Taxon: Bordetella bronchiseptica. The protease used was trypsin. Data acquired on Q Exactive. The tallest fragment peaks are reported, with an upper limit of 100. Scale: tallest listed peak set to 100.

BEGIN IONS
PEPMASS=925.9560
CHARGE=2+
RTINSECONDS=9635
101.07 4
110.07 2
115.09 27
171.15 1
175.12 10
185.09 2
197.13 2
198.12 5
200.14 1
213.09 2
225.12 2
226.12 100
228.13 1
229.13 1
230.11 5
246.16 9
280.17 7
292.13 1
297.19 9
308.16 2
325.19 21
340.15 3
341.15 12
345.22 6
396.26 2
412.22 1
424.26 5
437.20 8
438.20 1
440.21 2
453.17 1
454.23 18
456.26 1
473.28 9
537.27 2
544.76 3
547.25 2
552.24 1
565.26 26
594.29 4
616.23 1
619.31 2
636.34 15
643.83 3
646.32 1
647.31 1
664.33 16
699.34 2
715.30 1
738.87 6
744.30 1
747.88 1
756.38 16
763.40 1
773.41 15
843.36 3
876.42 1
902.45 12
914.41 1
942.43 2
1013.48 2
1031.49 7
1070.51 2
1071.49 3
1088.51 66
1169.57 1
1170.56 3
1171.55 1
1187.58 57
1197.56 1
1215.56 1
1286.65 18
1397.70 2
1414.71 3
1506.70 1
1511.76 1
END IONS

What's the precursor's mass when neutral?
(m/z − 1.00728) × 2 = 1849.897 Da.

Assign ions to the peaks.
[(175.12, "y1"), (246.16, "y2"), (345.22, "y3"), (473.28, "y4"), (636.34, "y5"), (773.41, "y6"), (902.45, "y7"), (1031.49, "y8"), (1088.51, "y9"), (544.76, "y9^2"), (1187.58, "y10"), (594.29, "y10^2"), (1286.65, "y11"), (643.83, "y11^2"), (1414.71, "y12"), (1511.76, "y13"), (756.38, "y13^2"), (225.12, "b2"), (340.15, "b3"), (437.20, "b4"), (565.26, "b5"), (664.33, "b6"), (763.40, "b7"), (1215.56, "b11"), (1506.70, "b13"), (229.13, "y2-NH3"), (456.26, "y4-NH3"), (1013.48, "y8-H2O"), (1070.51, "y9-H2O"), (1071.49, "y9-NH3"), (1169.57, "y10-H2O"), (1170.56, "y10-NH3"), (699.34, "y12-NH3^2"), (747.88, "y13-NH3^2"), (547.25, "b5-H2O"), (646.32, "b6-H2O"), (647.31, "b6-NH3"), (1197.56, "b11-H2O"), (197.13, "a2"), (537.27, "a5"), (185.09, "internal DP-CO"), (198.12, "internal PQ-CO"), (200.14, "internal QV-CO"), (213.09, "internal DP"), (226.12, "internal PQ"), (228.13, "internal QV"), (292.13, "internal YQ"), (325.19, "internal PQV"), (341.15, "internal DPQ"), (424.26, "internal PQVV"), (440.21, "internal DPQV"), (453.17, "internal GEEH"), (454.23, "internal LDPQ"), (101.07, "Imm-Q"), (110.07, "Imm-H")]

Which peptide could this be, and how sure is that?
1. [Gln->pyro-Glu]-QLDPQVVGEEHYQVAR (99%)